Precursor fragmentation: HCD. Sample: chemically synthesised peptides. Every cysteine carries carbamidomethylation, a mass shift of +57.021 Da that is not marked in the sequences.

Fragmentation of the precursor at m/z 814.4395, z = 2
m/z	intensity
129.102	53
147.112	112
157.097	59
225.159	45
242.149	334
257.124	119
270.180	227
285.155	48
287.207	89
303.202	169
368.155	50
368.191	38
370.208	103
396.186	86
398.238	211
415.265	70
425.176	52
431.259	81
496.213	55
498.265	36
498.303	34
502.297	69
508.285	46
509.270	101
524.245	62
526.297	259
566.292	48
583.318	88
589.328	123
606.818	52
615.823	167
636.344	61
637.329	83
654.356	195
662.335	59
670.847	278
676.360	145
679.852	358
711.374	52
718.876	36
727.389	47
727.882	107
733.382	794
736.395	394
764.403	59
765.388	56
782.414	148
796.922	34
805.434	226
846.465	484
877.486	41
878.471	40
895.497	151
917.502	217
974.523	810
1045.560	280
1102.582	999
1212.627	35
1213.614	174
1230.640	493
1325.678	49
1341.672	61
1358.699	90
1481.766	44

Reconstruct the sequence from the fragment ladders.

A precursor at m/z 814.4395 with charge 2+ means a neutral mass of 1626.864 Da.

y ladder as read from the C-terminus, with water plus a proton (19.018) as the base:
y1 147.112: +128.094 = K
y? 303.202: +156.090 = a gap consistent with R, or G + V
y? 431.259: +128.057 = Q
y? 502.297: +71.038 = A
y? 589.328: +87.031 = S
y? 676.360: +87.032 = S
y? 733.382: +57.022 = G
y? 846.465: +113.083 = L/I
y? 917.502: +71.037 = A
y? 974.523: +57.021 = G
y? 1045.560: +71.037 = A
y? 1102.582: +57.022 = G
y? 1230.640: +128.058 = Q
y? 1358.699: +128.059 = Q
The last y ion falls 269.17 short of MH+, which corresponds to a gap consistent with L/I + R

b ladder from the N-terminus, baseline proton = 1.007:
b? 157.097: +156.090 = a gap consistent with R, or G + V
b? 270.180: +113.083 = L/I
b? 398.238: +128.058 = Q
b? 526.297: +128.059 = Q
b? 583.318: +57.021 = G
b? 654.356: +71.038 = A
b? 711.374: +57.018 = G
b? 782.414: +71.040 = A
b? 895.497: +113.083 = L/I
b? 1325.678: +430.181 = a stretch of undetermined residues
b? 1481.766: +156.088 = a gap consistent with R, or G + V
Last b ion to MH+ minus water: 128.10 = K

Sequence with mass gaps: [156.090]LQQGAGALGSSAQ[156.088]K. L is written for L/I.

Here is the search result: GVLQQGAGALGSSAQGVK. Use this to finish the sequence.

156.090 Da is GV, whose residues add up to 156.090.
156.088 Da is GV, whose residues add up to 156.090.
Peptide mass: 1626.869 Da (calculated).

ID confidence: 99%
Fragment matches:
y13 1102.582
y11 974.523
y8 733.382
y14 1230.640
y9 846.465
y16 2+ 736.395
y15 2+ 679.852
int(LQ) 242.149
y12 1045.560
y15-H2O 2+ 670.847
b5 526.297
b3 270.180
precursor-H2O 2+ 805.434
y10 917.502
b4 398.238
b7 654.356
y14-NH3 1213.614
y3 303.202
y14 2+ 615.823
b10 895.497
b9 782.414
y7 676.360
y6 589.328
int(QQ) 257.124
y1 147.112
y16-NH3 2+ 727.882
int(LQQ) 370.208
b5-NH3 509.270
y15 1358.699
b6 583.318
b7-NH3 637.329
y4 431.259
y5 502.297
y15-NH3 1341.672
b7-H2O 636.344
b2 157.097
b9-H2O 764.403
b9-NH3 765.388
a2 129.102
y14-H2O 2+ 606.818
b8 711.374
b15 1325.678
b6-NH3 566.292
int(QGV) 285.155
y16-H2O 2+ 727.389
b5-H2O 508.285
b17 1481.766
b10-H2O 877.486
b10-NH3 878.471
y14-H2O 1212.627
a5 498.303